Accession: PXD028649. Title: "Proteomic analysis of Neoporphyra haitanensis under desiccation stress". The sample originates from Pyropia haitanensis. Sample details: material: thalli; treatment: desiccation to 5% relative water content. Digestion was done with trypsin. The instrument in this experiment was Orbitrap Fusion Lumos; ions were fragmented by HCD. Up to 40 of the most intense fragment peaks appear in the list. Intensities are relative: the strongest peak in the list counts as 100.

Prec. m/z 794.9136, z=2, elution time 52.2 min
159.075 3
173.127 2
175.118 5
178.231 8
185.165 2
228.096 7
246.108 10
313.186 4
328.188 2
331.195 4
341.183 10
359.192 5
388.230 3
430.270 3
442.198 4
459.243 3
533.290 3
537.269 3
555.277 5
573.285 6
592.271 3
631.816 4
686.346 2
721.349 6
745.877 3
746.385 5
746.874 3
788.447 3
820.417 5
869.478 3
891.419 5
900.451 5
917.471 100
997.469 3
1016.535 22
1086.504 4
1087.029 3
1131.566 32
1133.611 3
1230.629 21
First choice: TGSIVDVPVGMGMLGR
Estimated probability: 0.99
Molecular formula: C67H117N19O21S2; Monoisotopic mass: 1587.8113 Da; Error: +0.9 ppm; Explained intensity: 78%; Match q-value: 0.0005; From protein: Uncharacterized protein (I4F81_010842, A0ACC3CDJ7); Protein positions: 132-147; Precursor neutral mass: 1587.813 Da; Order taken from the database: T1-G2, G10-M11, G12-G15
Peak labels: [(175.118, "y1"), (533.290, "y5"), (721.349, "y7"), (820.417, "y8"), (917.471, "y9"), (459.243, "y9++"), (1016.535, "y10"), (1131.566, "y11"), (1230.629, "y12"), (159.075, "b2"), (246.108, "b3"), (359.192, "b4"), (573.285, "b6"), (900.451, "y9-NH3"), (228.096, "b3-H2O"), (341.183, "b4-H2O"), (555.277, "b6-H2O"), (331.195, "a4"), (328.188, "int IVD")]